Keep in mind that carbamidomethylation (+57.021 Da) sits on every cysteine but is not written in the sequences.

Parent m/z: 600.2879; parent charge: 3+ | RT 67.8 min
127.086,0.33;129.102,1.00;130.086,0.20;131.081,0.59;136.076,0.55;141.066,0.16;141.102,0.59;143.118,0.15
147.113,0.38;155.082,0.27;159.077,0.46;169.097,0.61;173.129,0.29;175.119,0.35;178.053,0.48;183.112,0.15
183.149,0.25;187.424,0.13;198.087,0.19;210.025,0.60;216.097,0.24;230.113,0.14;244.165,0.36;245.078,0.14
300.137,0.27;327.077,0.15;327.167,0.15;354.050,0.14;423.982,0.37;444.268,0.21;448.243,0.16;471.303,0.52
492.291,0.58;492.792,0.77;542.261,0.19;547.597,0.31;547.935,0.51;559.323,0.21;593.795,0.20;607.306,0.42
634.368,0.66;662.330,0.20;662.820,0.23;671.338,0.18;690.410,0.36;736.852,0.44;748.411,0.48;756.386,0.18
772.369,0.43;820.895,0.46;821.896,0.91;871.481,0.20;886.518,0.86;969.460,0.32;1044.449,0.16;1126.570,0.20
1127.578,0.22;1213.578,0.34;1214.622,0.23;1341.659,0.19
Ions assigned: y1 at 147.113 | y2 at 244.165 | y4 at 471.303 | y5 at 634.368 | y6 at 748.411 | y7++ at 448.243 | y10 at 1126.570 | y11++ at 607.306 | y12 at 1341.659 | y12++ at 671.338 | y13++ at 736.852 | y14++ at 772.369 | y15++ at 820.895 | y15+++ at 547.597 | b2 at 159.077 | b4 at 327.167 | y1-H2O at 129.102 | y1-NH3 at 130.086 | y12-H2O++ at 662.330 | y12-NH3++ at 662.820 | b2-H2O at 141.066 | a2 at 131.081 | PAM internal at 300.137 | imm. Y at 136.076 | y15+++ isotope at 547.935 | y10 isotope at 1127.578
Sequence: SAPAMQSSGSFNYARPK - 99%
Molecular formula: C77H119N23O25S; Calculated mass: 1797.8468 Da; Precursor mass error: -2.7 ppm; Explained intensity: 46%; Bond coverage: 12 of 16

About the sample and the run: Species listed for the study: Homo sapiens and Mus musculus. Digest: trypsin. Instrument used: Q Exactive.